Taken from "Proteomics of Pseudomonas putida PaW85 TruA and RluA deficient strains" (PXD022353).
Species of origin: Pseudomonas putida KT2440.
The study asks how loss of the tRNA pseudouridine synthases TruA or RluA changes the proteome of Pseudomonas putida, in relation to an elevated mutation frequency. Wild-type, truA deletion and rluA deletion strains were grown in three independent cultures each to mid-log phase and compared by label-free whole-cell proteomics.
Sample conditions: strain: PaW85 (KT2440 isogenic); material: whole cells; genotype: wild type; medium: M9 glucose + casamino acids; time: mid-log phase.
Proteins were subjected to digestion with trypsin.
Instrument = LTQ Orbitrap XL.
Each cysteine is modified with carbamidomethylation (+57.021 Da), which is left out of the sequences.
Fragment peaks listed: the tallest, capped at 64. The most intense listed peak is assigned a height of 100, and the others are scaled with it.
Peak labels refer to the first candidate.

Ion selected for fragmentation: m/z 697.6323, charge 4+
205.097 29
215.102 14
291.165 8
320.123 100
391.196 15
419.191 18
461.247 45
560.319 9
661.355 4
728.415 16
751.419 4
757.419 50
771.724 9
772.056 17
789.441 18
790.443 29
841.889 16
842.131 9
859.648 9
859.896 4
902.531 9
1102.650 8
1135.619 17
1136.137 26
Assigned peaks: {"y3 +SGK": 291.165, "y6 +QEI": 661.355, "y7 +K": 789.441, "y8 +I": 902.531, "y10 +SL": 1102.650, "y20^3+": 728.415, "y21^2+ +S": 1135.619, "y21^3+": 757.419, "y22^3+ +V": 790.443, "b2 +GF": 205.097, "b3 +D": 320.123, "b4 +V": 419.191, "a4": 391.196, "DV internal": 215.102}
Match: GFDVVSGGTQNHLFLLSLIKQEISGK
Estimated probability: 90%
Also possible: none close
PTMs: none | Chemical formula: C126H203N33O38 | Calculated monoisotopic mass: 2786.4967 Da | Cleavages seen: 10 of 25 | Precursor neutral mass: 2786.500 Da | Order taken from the database: G1-F2, G7-L16, S17-L18, Q21-I23, S24-K26